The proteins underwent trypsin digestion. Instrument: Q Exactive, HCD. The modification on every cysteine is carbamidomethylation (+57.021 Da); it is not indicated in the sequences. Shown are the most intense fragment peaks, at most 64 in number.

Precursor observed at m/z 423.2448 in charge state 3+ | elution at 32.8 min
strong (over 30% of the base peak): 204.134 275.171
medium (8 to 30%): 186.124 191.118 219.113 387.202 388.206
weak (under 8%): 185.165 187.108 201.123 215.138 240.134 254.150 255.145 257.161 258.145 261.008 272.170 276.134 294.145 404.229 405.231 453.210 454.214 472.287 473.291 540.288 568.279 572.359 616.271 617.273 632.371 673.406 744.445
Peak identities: nothing assigned
What it could be: no confident match
Measured neutral mass: 1266.713 Da